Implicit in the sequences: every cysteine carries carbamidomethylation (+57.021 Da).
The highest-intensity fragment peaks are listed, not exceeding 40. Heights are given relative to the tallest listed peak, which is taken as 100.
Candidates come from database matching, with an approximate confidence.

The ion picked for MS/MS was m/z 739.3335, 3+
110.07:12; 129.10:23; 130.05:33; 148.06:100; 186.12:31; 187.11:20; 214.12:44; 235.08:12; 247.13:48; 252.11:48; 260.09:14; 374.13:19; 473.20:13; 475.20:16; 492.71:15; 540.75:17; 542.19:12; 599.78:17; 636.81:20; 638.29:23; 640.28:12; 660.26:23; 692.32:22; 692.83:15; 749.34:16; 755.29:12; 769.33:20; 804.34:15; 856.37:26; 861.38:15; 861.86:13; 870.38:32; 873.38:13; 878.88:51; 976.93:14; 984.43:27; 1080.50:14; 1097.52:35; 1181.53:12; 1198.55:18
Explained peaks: 148.06 -> y1 | 247.13 -> y2 | 252.11 -> b2 | 638.29 -> b5 | 769.33 -> b6 | 856.37 -> b7 | 984.43 -> b8 | 492.71 -> b8++ | 1097.52 -> b9 | 1198.55 -> b10 | 599.78 -> b10++ | 692.32 -> b12++ | 749.34 -> b13++ | 878.88 -> b16++ | 130.05 -> y1-H2O | 235.08 -> b2-NH3 | 1080.50 -> b9-NH3 | 540.75 -> b9-NH3++ | 1181.53 -> b10-NH3 | 870.38 -> b16-NH3++ | 976.93 -> b18-NH3++ | 186.12 -> int. VN-CO | 214.12 -> int. VN | 260.09 -> int. SGD | 374.13 -> int. NSGD | 110.07 -> imm(H)
Suggested sequence: NHKEEMSQLTGQNSGDVNVE
ID confidence: secure
Matched intensity: 77%; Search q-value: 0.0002; Protein match: Keratin, type I cytoskeletal 9 (KRT9, P35527); Residues: 291-310; Protein's organism: Homo sapiens

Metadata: The sample was obtained from Homo sapiens. Experimental condition: material: urine; method: Orbitrap Exploris 480, FAIMS 3 compensation voltages, 180 min gradient. Protein digestion was performed with trypsin. Precursor fragmentation: HCD.